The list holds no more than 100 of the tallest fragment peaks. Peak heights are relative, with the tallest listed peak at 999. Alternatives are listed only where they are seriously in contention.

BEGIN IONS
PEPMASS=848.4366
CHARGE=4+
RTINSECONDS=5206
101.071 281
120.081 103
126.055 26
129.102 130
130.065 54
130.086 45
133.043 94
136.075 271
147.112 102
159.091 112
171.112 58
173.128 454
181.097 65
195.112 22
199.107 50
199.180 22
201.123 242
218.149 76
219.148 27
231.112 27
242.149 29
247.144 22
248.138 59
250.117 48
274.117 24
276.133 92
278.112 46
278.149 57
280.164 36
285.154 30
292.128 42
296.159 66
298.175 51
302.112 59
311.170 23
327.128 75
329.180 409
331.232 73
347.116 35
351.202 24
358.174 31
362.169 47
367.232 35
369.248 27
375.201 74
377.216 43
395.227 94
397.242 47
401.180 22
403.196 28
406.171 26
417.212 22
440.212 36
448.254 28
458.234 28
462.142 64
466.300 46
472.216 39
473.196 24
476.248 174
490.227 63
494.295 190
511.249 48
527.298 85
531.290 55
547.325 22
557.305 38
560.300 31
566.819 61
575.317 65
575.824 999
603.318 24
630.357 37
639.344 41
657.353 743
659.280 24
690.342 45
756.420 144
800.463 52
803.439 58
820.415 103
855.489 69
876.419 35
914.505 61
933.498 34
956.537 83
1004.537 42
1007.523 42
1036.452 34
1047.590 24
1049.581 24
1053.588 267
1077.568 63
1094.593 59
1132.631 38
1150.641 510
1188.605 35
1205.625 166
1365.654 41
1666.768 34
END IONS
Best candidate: SIQFVDWC(cam)PTGFKVGINYQPPTVVPGGDLAK
Est. probability: 99%
Modifications: carbamidomethylation on C8 | Theoretical neutral mass: 3389.7118 Da | Error: +1.6 ppm | Share of listed intensity explained: 86% | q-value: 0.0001 | Measured neutral mass: 3389.717 Da | Residues whose order the peaks leave open: S1-I2, P9-Q19, G26-D28
Fragment matches: 575.824 is y12++ | 657.353 is y7 | 1150.641 is y12 | 173.128 is a2 | 329.180 is b3 | 101.071 is immonium Q | 136.075 is immonium Y | 1053.588 is y11 | 201.123 is b2 | 494.295 is int. PPTVV | 476.248 is b4 | 756.420 is y8 | 129.102 is y1-H2O | 159.091 is immonium W | 120.081 is immonium F | 147.112 is y1 | 395.227 is int. PPTV | 133.043 is immonium C(cam) | 276.133 is int. QF | 527.298 is y11++ | 956.537 is y10 | 218.149 is y2 | 327.128 is int. PGGD | 375.201 is int. QFV | 331.232 is y3 | 855.489 is y9 | 296.159 is int. PPT | 181.097 is int. PT-H2O | 575.317 is b5 | 462.142 is int. DWC(cam) | 490.227 is int. QFVD | 566.819 is y12-H2O++ | 248.138 is int. QF-CO | 302.112 is int. DW | 171.112 is int. GI | 278.149 is int. PPT-H2O | 531.290 is int. PTGFK | 298.175 is int. PTV | 199.107 is int. PT | 250.117 is int. NY-CO | 511.249 is int. PGGDLA | 362.169 is int. FVD | 397.242 is int. PTVV | 278.112 is int. NY | 690.342 is b6 | 130.086 is y1-NH3 | 292.128 is int. YQ | 639.344 is y7-H2O | 1132.631 is y12-H2O | 557.305 is b5-H2O | 630.357 is int. PTGFKV | 440.212 is int. PGGDL | 280.164 is int. PTV-H2O | 347.116 is int. WC(cam) | 876.419 is b7 | 1036.452 is b8 | 560.300 is y6 | 285.154 is int. GIN | 242.149 is int. IQ | 403.196 is int. PTGF | 458.234 is b4-H2O | 448.254 is a4 | 219.148 is int. FV-CO | 406.171 is int. NYQ | 274.117 is int. DW-CO | 311.170 is b3-H2O | 195.112 is int. PP | 401.180 is int. VDW | 547.325 is a5 | 247.144 is int. FV

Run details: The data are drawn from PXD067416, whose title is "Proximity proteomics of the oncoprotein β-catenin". The sample material stems from Homo sapiens. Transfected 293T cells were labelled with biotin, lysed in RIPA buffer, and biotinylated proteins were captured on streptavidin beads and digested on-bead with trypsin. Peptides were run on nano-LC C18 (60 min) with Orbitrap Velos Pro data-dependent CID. Sample details: strain: HEK293T; material: cells, streptavidin pull-down of biotinylated proteins; treatment: biotin; dose: 500 µM biotin; time: 0.5 h biotin labelling; medium: DMEM with 10% fetal bovine serum. Proteolysis was carried out with trypsin. Mass spectrometer: LTQ Orbitrap Velos. Fragmentation method: HCD.